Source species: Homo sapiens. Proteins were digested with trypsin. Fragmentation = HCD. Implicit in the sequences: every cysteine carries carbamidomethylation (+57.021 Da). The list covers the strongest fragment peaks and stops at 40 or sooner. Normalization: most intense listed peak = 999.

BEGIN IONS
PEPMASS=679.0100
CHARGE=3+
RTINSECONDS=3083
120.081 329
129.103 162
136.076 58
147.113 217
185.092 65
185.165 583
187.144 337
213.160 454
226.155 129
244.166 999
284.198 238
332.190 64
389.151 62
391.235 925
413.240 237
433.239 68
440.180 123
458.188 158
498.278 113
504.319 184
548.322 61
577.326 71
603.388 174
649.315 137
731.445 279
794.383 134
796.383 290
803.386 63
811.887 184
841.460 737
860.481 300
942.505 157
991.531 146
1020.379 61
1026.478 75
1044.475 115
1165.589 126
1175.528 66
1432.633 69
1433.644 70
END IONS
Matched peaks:
147.113 → y1
244.166 → y2
391.235 → y3
504.319 → y4
603.388 → y5
731.445 → y6
991.531 → y8
1165.589 → y10
811.887 → y15^2
213.160 → b2
284.198 → b3
413.240 → b4
1175.528 → b12
1432.633 → b14
129.103 → y1-H2O
226.155 → y2-H2O
1026.478 → b11-H2O
185.165 → a2
185.092 → PS internal
389.151 → MEQ internal
458.188 → PSGSE internal
120.081 → imm. F
1433.644 → b14 iso1
First choice: LVAEPSGSESSMEQVLFPK - 0.99
Molecular formula: C89H143N21O31S | Theoretical neutral mass: 2033.9980 Da | Precursor error: +5.0 ppm | Share of listed intensity explained: 67% | Bonds covered: 12 of 18 | From protein: Interferon regulatory factor 9 (IRF9, Q00978) | Observed mass: 2034.008 Da | Residues whose order the peaks leave open: L1-V2, P5-E9